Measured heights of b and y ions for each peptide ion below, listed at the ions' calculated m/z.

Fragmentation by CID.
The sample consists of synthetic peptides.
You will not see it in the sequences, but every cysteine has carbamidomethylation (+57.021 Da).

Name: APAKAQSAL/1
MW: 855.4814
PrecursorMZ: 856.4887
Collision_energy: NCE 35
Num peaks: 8
368.229 12 b4
439.266 15 b5
567.325 28 b6
617.362 21 y6
654.357 31 b7
688.399 10 y7
725.394 100 b8
785.452 5 y8

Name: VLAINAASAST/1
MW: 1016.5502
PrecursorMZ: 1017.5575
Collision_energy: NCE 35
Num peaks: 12
397.281 2 b4
507.241 1 y6
511.324 6 b5
582.361 12 b6
621.284 8 y7
653.398 25 b7
734.368 6 y8
740.430 20 b8
805.405 5 y9
811.467 100 b9
898.499 90 b10
918.489 1 y10

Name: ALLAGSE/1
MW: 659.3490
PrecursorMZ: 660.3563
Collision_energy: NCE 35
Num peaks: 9
235.092 7 y2
292.114 5 y3
298.213 30 b3
363.151 54 y4
369.250 53 b4
426.271 38 b5
476.235 70 y5
513.303 100 b6
589.319 1 y6

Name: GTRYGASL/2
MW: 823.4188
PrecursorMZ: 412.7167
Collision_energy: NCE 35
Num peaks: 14
132.102 26 y1
159.076 5 b2
219.134 59 y2
290.171 5 y3
315.178 23 b3
333.682 5 y6^2
347.193 38 y4
384.206 5 y7^2
478.241 8 b4
510.256 18 y5
535.262 10 b5
606.299 100 b6
666.357 13 y6
693.331 90 b7

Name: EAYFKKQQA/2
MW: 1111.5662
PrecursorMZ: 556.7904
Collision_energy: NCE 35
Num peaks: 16
201.087 14 b2
218.114 6 y2
346.172 14 y3
364.150 11 b3
375.219 8 y6^2
448.237 14 b7^2
456.751 100 y7^2
474.267 31 y4
492.269 67 y8^2
511.219 14 b4
512.267 39 b8^2
602.362 33 y5
749.430 53 y6
767.409 8 b6
895.467 11 b7
912.494 14 y7

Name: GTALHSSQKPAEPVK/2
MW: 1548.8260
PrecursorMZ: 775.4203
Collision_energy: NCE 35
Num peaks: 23
246.181 2 y2
343.234 21 y3
472.277 2 y4
480.257 40 b5
535.796 9 y10^2
543.314 4 y5
604.325 25 y11^2
640.366 65 y6
652.833 5 b13^2
654.321 7 b7
696.386 25 y13^2
702.367 40 b14^2
746.910 4 y14^2
768.461 5 y7
782.379 16 b8
896.520 4 y8
910.474 30 b9
983.552 14 y9
1007.527 7 b10
1070.584 46 y10
1078.564 14 b11
1207.643 100 y11
1403.728 4 b14

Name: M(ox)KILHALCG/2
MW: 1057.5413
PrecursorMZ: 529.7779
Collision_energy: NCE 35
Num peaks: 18
236.070 45 y2
276.138 7 b2
349.154 12 y3
355.705 8 b6^2
389.222 15 b3
392.213 2 y7^2
412.247 14 b7^2
420.191 16 y4
456.260 5 y8^2
492.262 100 b8^2
502.306 33 b4
557.250 28 y5
639.365 21 b5
670.334 17 y6
710.402 19 b6
783.418 13 y7
823.486 55 b7
911.513 2 y8

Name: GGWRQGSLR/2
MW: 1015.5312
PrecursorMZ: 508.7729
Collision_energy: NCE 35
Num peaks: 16
175.119 55 y1
288.203 17 y2
301.130 14 b3
358.712 10 y6^2
375.235 14 y3
421.717 3 b8^2
432.257 69 y4
451.751 28 y7^2
457.231 45 b4
480.262 14 y8^2
560.315 100 y5
585.289 14 b5
642.311 17 b6
716.416 3 y6
729.343 31 b7
842.427 97 b8

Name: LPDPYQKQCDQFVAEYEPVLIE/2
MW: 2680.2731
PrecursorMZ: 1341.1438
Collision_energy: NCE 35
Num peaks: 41
423.224 16 b4
473.297 3 y4
570.350 90 y5
586.287 7 b5
687.311 7 b11^2
699.392 18 y6
714.346 19 b6
760.846 3 b12^2
810.380 2 b13^2
842.441 19 b7
845.898 11 b14^2
862.456 13 y7
910.420 12 b15^2
970.499 14 b8
984.475 4 y16^2
991.498 13 y8
1048.504 47 y17^2
1056.473 54 b17^2
1062.535 18 y9
1104.999 38 b18^2
1130.530 19 b9
1154.533 67 b19^2
1161.604 23 y10
1178.562 67 y19^2
1211.075 96 b20^2
1236.075 4 y20^2
1245.557 66 b10
1267.617 92 b21^2
1284.602 10 y21^2
1308.672 6 y11
1373.615 26 b11
1436.731 13 y12
1520.684 39 b12
1551.758 1 y13
1619.752 100 b13
1690.789 53 b14
1711.788 2 y14
1819.832 47 b15
1839.847 3 y15
1967.942 6 y16
1982.895 38 b16

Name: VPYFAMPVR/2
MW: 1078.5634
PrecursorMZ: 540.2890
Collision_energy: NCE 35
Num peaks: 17
175.119 2 y1
197.128 5 b2
274.187 2 y2
360.192 5 b3
371.240 13 y3
442.228 6 y7^2
490.755 100 y8^2
502.281 15 y4
507.260 8 b4
573.318 35 y5
578.297 5 b5
709.338 4 b6
720.386 30 y6
806.391 2 b7
883.449 29 y7
905.459 2 b8
980.502 4 y8

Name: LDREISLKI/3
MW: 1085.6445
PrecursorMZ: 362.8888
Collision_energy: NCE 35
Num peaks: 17
132.102 2 y1
229.118 5 b2
230.660 12 y4^2
257.635 5 b4^2
260.197 6 y2
287.202 2 y5^2
314.177 27 b5^2
373.281 11 y3
429.774 18 y7^2
460.313 72 y4
478.282 9 b8^2
487.287 100 y8^2
514.262 14 b4
573.397 2 y5
627.346 6 b5
714.378 2 b6
827.462 2 b7

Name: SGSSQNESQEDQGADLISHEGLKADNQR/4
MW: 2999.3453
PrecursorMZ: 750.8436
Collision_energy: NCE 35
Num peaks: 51
244.465 2 y6^3
301.167 2 y8^3
366.193 2 y6^2
417.220 4 y3
447.183 4 b5
451.246 5 y8^2
456.572 1 y12^3
494.267 4 y13^3
515.767 2 y9^2
532.247 2 y4
532.609 5 y14^3
556.288 2 y15^3
561.226 3 b6
584.297 6 y10^2
603.284 4 y5
617.982 19 y17^3
627.813 23 y11^2
656.324 41 y18^3
684.355 27 y12^2
690.269 11 b7
699.338 31 y19^3
731.379 3 y6
740.897 9 y13^2
742.024 30 y20^3
771.035 55 y21^3
777.301 3 b8
798.410 34 y14^2
800.030 4 b23^3
814.049 24 y22^3
823.709 1 b24^3
833.929 13 y15^2
844.464 1 y7
852.064 49 y23^3
862.440 100 y16^2
894.750 14 y24^3
900.066 2 b26^3
901.485 2 y8
905.360 5 b9
923.760 19 y25^3
926.469 14 y17^2
942.752 1 b27^3
952.771 6 y26^3
983.982 31 y18^2
985.920 5 b19^2
1030.528 1 y9
1034.402 8 b10
1048.504 16 y19^2
1050.441 2 b20^2
1149.429 3 b11
1156.049 3 y21^2
1277.488 1 b12

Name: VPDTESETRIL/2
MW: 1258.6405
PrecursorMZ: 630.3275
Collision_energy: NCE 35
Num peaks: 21
197.128 2 b2
245.186 3 y2
312.155 4 b3
359.708 1 y6^2
401.287 10 y3
413.203 8 b4
474.753 1 y8^2
502.335 23 y4
508.238 21 b9^2
532.267 1 y9^2
542.246 10 b5
564.780 58 b10^2
580.793 100 y10^2
718.409 35 y6
758.320 5 b7
847.452 18 y7
948.500 19 y8
1015.469 8 b9
1063.527 22 y9
1128.553 2 b10
1160.579 7 y10

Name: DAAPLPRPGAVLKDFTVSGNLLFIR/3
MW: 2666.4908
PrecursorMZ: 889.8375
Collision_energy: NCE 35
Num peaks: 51
258.108 1 b3
288.203 2 y2
355.161 4 b4
435.271 14 y3
468.245 5 b5
473.759 2 b10^2
523.293 2 b11^2
548.355 11 y4
560.330 2 y10^2
565.298 2 b6
579.835 2 b12^2
633.864 1 y11^2
643.883 4 b13^2
661.440 7 y5
691.377 3 y12^2
701.396 39 b14^2
721.399 8 b7
755.425 17 y13^2
774.930 10 b15^2
775.482 33 y6
811.967 11 y14^2
818.452 8 b8
825.454 14 b16^2
832.504 55 y7
861.501 10 y15^2
874.988 12 b17^2
875.473 16 b9
918.504 13 b18^2
919.536 100 y8
925.530 5 y17^2
946.510 8 b10
974.057 4 y18^2
1004.037 11 b20^2
1018.604 58 y9
1045.579 29 b11
1052.107 5 y19^2
1060.579 12 b21^2
1100.634 20 y20^2
1117.121 18 b22^2
1119.652 43 y10
1157.176 3 y21^2
1158.663 39 b12
1190.655 9 b23^2
1205.702 45 y22^2
1241.221 2 y23^2
1247.197 10 b24^2
1266.720 22 y11
1286.758 8 b13
1381.747 28 y12
1401.785 2 b14
1509.842 4 y13